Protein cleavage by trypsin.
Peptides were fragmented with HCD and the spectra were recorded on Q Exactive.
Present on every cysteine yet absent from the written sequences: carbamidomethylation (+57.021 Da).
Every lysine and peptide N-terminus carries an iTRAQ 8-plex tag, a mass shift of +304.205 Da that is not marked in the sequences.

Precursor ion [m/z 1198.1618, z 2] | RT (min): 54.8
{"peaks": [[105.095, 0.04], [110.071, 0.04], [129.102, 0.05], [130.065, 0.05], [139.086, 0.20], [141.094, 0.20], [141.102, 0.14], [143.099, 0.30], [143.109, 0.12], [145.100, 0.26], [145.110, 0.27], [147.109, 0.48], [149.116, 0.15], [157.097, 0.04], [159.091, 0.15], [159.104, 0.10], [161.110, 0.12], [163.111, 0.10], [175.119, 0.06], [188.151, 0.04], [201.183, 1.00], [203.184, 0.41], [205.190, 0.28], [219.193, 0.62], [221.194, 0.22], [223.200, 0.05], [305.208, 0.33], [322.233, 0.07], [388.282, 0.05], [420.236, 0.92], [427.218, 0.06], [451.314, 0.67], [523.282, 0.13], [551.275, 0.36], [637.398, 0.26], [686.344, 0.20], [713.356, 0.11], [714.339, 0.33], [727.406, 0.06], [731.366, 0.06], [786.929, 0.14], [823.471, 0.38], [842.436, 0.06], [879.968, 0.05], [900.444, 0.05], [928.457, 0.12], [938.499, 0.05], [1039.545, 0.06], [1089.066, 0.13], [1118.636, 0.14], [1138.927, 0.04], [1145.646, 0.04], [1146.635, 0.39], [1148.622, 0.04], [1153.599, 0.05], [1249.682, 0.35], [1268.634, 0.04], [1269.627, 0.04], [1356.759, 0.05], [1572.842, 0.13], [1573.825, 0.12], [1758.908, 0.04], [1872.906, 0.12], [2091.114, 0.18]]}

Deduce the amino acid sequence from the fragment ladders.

Neutral mass 2394.309 Da (precursor m/z 1198.1618, 2+).

y series | from C-terminus | start H2O + H+ (19.018):
y1 451.314: +432.296 = K(+304.21)
y2 637.398: +186.084 = W
y3 823.471: +186.073 = W
y4 938.499: +115.028 = D
y5 1039.545: +101.046 = T
y7 1249.682: +210.137 = tentatively L/I + P, order unknown
Delta mass, final y ion to intact peptide (MH+): 1145.63 = an unassigned stretch

b ions in order from the N-terminus, measured from a proton (1.007):
b1 420.236: +419.229 = D with the terminal +304.21
b2 551.275: +131.039 = M
b3 714.339: +163.064 = Y
b4 1146.635: +432.296 = K(+304.21)
b6 1356.759: +210.124 = tentatively L/I + P, order unknown
b8 1572.842: +216.083 = tentatively D + T, or E + S, order unknown
b9 1758.908: +186.066 = W
What remains between the final b ion and the whole peptide (MH+, less water)? 618.40 = tentatively K(+304.21) + W, order unknown

Partial sequence: DMYK[210.124]TDWWK.

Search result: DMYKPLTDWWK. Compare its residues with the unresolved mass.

210.124 = PL (calculated 210.137)
Total: 2394.317 Da calculated, 2394.309 Da from the precursor.

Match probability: 0.99
Peak assignments: y_1 = 451.314 | y_2 = 637.398 | y_3 = 823.471 | y_4 = 938.499 | y_5 = 1039.545 | y_7 = 1249.682 | b_1 = 420.236 | b_2 = 551.275 | b_3 = 714.339 | b_4 = 1146.635 | b_6 = 1356.759 | b_8 = 1572.842 | b_8++ = 786.929 | b_9 = 1758.908 | b_9++ = 879.968 | a_2 = 523.282 | a_3 = 686.344 | a_4 = 1118.636 | int. PLTD = 427.218 | int. MYK = 727.406 | immonium W = 159.091 | intact tag = 305.208